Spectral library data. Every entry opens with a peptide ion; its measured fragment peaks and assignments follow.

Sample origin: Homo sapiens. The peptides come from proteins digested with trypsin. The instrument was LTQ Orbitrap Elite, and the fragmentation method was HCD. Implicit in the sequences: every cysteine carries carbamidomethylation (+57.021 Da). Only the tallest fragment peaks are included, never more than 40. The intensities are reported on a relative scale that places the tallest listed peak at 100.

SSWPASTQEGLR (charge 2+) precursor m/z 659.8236
129.07 3
129.10 4
130.07 3
141.10 8 internal PA-CO
159.09 83 W immonium
169.10 8 internal PA
170.06 4
175.12 6 y(1)
183.08 2
187.09 8
200.10 12
234.15 3
296.20 4
300.12 2
313.19 2
314.21 3
318.13 3
343.14 12 b(3)-H2O
345.23 5 y(3)
360.20 5
461.74 3
470.75 5 y(9)-H2O^2
474.27 3 y(4)
475.22 3
479.75 40 y(9)^2
564.28 3 y(10)-NH3^2
572.79 6 y(10)^2
573.29 6 y(10)^2 isotope
602.32 4 y(5)
703.37 7 y(6)
773.44 3
789.39 4
790.41 27 y(7)
860.42 5
861.44 21 y(8)
902.50 3
940.48 2 y(9)-H2O
958.50 100 y(9)
1007.49 8
1120.58 5
Conf.: confident, 99%

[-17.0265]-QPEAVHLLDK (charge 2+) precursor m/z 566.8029
120.08 49
129.10 44 y(1)-H2O
136.08 17
140.14 13
143.12 16
145.10 58
147.11 15 y(1)
157.13 13
171.11 15
173.09 81
175.12 23
191.12 11
209.09 12 b(2)
219.11 16
226.12 12
244.13 74 y(2)-H2O
262.14 17 y(2)
284.20 15
285.20 17
338.13 21 b(3)
363.21 13
371.24 12
391.20 24
409.17 12 b(4)
441.25 29
490.27 13
526.33 14
529.31 67
557.79 12
624.39 15
625.37 35 y(5)
642.39 100
724.44 20 y(6)
741.46 69
817.43 15
871.48 13 b(8)
887.46 13
888.54 42
900.50 12
959.57 35
Conf.: confident, 99%

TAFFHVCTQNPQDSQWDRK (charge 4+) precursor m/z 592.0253
120.08 4 F immonium
129.10 2 y(1)-H2O
145.10 13 a(2)
147.11 2 y(1)
159.09 1 W immonium
173.09 5 b(2)
226.12 1
248.16 3
303.21 2 y(2)
341.15 1
355.07 1
432.20 2 b(7)^2
484.29 2
580.28 2 y(9)^2
580.78 5
585.35 4
585.84 1
594.35 100
604.32 2 y(4)
634.29 1
634.63 3
704.43 1
726.43 1
732.37 1 y(5)
732.67 3
733.35 1
756.35 1
809.45 1
819.41 2 y(6)
827.46 3
833.38 2
882.41 1
888.43 1
912.55 1
934.44 2 y(7)
935.44 3
940.55 4
1036.46 1
1041.60 3
1160.56 2
Conf.: confident, 99%

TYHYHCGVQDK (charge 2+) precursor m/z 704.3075
129.10 40 y(1)-H2O
147.11 23 y(1)
175.12 23
237.13 30 a(2)
244.09 17 internal QD
262.14 22 y(2)
301.13 22 internal YH
402.18 47 b(3)
506.26 25
540.12 12
546.29 14 y(5)
572.25 100 y(9)^2
575.57 18
589.76 17
590.24 12
596.24 14
604.24 18
614.00 30
618.25 12
618.76 12
619.25 15
621.26 15
627.25 16
631.26 20 b(10)^2
635.77 14
650.81 18
651.34 45
674.85 17
677.03 17
681.14 13
681.50 13
682.83 12
695.31 19 p-H2O^2
695.87 25
696.36 30
706.32 26 y(6)
843.37 59 y(7)
1006.44 55 y(8)
1018.43 19 b(8)
1143.51 18 y(9)
Conf.: confident, 99%

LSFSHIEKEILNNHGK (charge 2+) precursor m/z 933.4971
136.08 9
341.19 17 y(3)
455.23 9 y(4)
544.29 17 a(5)
554.27 9 b(5)-H2O
569.28 9 y(5)
572.28 19 b(5)
653.96 8
685.38 28 b(6)
686.37 17
716.89 21
760.39 11
795.46 8 y(7)
814.42 15 b(7)
818.43 17
823.42 11 b(14)-NH3^2
832.44 21
869.96 21
870.45 12
877.46 9
908.46 8
916.48 22
916.97 8
924.49 11 y(8)
924.99 55 p-NH3^2
925.49 100 b(8)-NH3
965.05 8
1036.53 8
1040.22 8
1052.59 10 y(9)
1053.57 13
1136.55 15
1181.63 21 y(10)
1182.63 31 y(10) isotope
1183.62 9
1278.69 9
1294.70 9 y(11)
1295.72 17
1297.70 9 b(11)
1298.71 12 b(11) isotope
Conf.: confident, 99%

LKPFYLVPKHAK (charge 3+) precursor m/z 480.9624
120.08 14 F immonium
129.10 100 y(1)-H2O
136.08 14 Y immonium
140.14 7
147.11 11 y(1)
173.13 5
175.12 4
201.12 5 y(2)-NH3
210.03 5
217.13 19
242.19 4 b(2)
245.13 15
277.16 4
355.21 9 y(3)
400.57 5 y(10)^3
408.19 14 internal PFY
416.25 4
424.22 7 internal FYL
434.25 4 internal PKHA
444.24 4
469.28 3 b(4)-NH3
476.26 4
521.28 9 internal PFYL
551.83 5 y(9)^2
556.35 5
577.31 7
580.36 34 y(5)
600.35 19 y(10)^2
613.34 5
620.33 6
677.35 5
679.42 6 y(6)
718.43 5
719.42 4
760.40 9
792.50 8 y(7)
847.43 11
863.45 5
955.58 13 y(8)
1102.63 4 y(9)
Conf.: confident, 99%